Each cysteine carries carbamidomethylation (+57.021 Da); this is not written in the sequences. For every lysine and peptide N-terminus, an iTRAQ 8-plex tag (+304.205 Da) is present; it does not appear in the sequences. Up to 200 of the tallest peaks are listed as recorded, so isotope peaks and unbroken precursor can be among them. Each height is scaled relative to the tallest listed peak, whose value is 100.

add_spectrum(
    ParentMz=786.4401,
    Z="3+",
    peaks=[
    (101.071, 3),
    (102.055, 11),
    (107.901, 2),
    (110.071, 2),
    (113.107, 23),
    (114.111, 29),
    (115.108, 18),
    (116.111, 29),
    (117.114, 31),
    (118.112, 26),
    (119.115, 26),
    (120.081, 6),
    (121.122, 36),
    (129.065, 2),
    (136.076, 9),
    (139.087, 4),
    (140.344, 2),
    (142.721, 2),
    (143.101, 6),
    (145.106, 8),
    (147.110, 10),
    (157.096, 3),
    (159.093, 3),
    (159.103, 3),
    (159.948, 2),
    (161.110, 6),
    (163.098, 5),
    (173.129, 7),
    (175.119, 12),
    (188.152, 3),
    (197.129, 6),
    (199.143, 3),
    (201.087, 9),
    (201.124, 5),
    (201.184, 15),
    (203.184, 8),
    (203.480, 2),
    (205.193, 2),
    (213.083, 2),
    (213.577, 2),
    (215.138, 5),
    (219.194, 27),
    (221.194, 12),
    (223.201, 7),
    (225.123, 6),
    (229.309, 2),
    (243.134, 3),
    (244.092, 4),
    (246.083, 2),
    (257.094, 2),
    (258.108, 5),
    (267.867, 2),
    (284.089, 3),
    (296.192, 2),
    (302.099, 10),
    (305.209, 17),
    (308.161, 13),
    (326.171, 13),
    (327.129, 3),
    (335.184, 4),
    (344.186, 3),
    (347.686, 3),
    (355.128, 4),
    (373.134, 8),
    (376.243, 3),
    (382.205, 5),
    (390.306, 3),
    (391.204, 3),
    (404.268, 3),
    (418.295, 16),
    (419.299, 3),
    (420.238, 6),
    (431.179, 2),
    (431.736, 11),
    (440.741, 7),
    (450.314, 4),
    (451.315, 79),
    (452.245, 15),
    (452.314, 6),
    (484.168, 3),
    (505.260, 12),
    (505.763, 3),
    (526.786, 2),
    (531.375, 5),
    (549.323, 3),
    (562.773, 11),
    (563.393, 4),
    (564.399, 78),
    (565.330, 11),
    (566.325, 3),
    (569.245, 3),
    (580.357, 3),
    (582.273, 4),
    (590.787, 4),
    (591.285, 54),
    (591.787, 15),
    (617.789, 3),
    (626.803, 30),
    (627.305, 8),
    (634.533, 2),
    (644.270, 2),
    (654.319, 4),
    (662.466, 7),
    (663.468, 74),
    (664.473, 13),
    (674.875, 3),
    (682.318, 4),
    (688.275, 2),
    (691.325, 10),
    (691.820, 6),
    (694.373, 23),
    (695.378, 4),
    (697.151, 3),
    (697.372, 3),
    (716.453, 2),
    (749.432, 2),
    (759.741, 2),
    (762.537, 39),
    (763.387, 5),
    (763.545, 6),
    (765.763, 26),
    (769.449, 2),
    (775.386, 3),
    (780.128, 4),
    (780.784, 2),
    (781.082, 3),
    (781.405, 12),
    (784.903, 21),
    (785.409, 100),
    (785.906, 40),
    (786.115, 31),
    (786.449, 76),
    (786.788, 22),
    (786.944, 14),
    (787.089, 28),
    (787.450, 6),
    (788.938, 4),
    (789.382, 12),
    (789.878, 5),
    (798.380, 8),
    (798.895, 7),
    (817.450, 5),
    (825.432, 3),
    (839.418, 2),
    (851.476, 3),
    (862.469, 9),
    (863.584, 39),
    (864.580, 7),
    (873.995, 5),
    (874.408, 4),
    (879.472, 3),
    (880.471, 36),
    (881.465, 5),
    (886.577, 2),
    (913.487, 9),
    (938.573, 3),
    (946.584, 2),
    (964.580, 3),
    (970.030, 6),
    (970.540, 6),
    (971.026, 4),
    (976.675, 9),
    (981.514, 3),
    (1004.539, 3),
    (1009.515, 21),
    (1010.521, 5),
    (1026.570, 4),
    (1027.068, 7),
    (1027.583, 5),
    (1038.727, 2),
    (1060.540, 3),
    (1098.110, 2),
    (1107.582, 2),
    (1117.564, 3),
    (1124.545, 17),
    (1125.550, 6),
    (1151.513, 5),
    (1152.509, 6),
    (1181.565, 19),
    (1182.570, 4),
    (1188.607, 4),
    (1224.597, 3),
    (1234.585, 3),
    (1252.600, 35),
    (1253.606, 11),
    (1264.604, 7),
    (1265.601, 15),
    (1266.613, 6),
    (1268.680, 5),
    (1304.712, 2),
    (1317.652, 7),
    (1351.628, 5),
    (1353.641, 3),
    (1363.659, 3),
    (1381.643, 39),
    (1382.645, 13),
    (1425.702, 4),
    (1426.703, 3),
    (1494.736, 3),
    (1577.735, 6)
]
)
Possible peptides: {"M(ox)IESVEDGAELTVVLK": "99%"}
Modifications: oxidation on M1
Theoretical neutral mass: 2356.3021 Da
Bond coverage: 15 of 15
Source protein: DUF2267 domain-containing protein (PTTT1_LOCUS55630, A0A8J9TGE1)
Species: Phaeodactylum tricornutum
Neutral mass: 2356.298 Da
What each peak is:
451.315 → y1
564.399 → y2
663.468 → y3
1381.643 → b10
762.537 → y4
863.584 → y5
121.122 → tag reporter
880.471 → b5
1252.600 → b9
117.114 → tag reporter
114.111 → tag reporter
116.111 → tag reporter
119.115 → tag reporter
118.112 → tag reporter
113.107 → tag reporter
694.373 → b3
1009.515 → b6
1181.565 → b8
115.108 → tag reporter
305.209 → cleaved tag
1124.545 → b7
452.245 → b1
1382.645 → b10 13C
664.473 → y3 13C
781.405 → b4
565.330 → b2
102.055 → immonium E
1253.606 → b9 13C
302.099 → int EDG
976.675 → y6
201.087 → int AE
862.469 → b5-18
373.134 → int EDGA
173.129 → int TV-28
1317.652 → b10-64
864.580 → y5 13C
1125.550 → b7 13C
225.123 → int IE-18
197.129 → int LT-18
763.545 → y4 13C
452.314 → y1 13C
763.387 → b4-18
215.138 → int LT
1010.521 → b6 13C
201.124 → int TV
258.108 → int GAE
244.092 → int DGA
695.378 → b3 13C
1188.607 → b9-64
1182.570 → b8 13C
101.071 → int GA-28
981.514 → a6
1494.736 → b11
1117.564 → b8-64
284.089 → int EDG-18
199.143 → int VV
1234.585 → b9-18
1060.540 → b7-64
1353.641 → a10
243.134 → int IE
1224.597 → a9
129.065 → int GA
431.179 → int SVED

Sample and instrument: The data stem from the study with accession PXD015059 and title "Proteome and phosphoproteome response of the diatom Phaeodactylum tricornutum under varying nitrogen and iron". Organism: Phaeodactylum tricornutum. Sample details: material: cells. Digestion protease: trypsin. Tandem mass spectra were obtained on LTQ Orbitrap Velos.